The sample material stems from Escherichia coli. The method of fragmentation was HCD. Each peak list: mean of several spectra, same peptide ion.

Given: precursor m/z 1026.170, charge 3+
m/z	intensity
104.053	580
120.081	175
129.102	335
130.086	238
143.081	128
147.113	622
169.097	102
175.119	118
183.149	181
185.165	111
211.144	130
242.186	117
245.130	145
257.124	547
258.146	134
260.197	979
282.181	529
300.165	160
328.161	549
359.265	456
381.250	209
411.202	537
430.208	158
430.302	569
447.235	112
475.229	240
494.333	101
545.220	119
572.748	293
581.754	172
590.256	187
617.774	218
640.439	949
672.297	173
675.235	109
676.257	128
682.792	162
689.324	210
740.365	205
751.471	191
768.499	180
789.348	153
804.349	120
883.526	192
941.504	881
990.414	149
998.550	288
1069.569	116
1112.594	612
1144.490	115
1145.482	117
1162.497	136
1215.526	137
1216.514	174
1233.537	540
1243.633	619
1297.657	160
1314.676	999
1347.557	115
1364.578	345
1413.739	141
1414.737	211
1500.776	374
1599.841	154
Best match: AANAFDVDGETAAMLVSVAMNDDQPLAVLK
Confidence: more likely than not
Lower-ranked matches: AANAFDVDGETAAMLVSVAMNDDQPIAVLK (less likely)
Peaks accounted for under the best match: {"104.053": "imm. M", "120.081": "imm. F", "129.102": "y1-H2O", "130.086": "y1-NH3", "143.081": "b2", "147.113": "y1", "183.149": "int(PL-CO)", "211.144": "int(PL)", "242.186": "y2-H2O", "245.130": "int(ML)", "257.124": "b3", "258.146": "int(SVA)", "260.197": "y2", "282.181": "int(PLA)", "300.165": "a4", "328.161": "b4", "359.265": "y3", "381.250": "int(PLAV)", "430.302": "y4", "447.235": "a5", "475.229": "b5", "494.333": "int(PLAVL)", "590.256": "b6", "640.439": "y6", "672.297": "b7-NH3", "689.324": "b7", "751.471": "y7-NH3", "768.499": "y7", "804.349": "b8", "883.526": "y8", "990.414": "b10", "998.550": "y9", "1112.594": "y10", "1144.490": "b12-H2O", "1145.482": "b12-NH3", "1162.497": "b12", "1215.526": "b13-H2O", "1216.514": "b13-NH3", "1233.537": "b13", "1243.633": "y11", "1314.676": "y12", "1347.557": "b14-NH3", "1364.578": "b14", "1413.739": "y13", "1414.737": "y13 iso1", "1500.776": "y14", "1599.841": "y15"}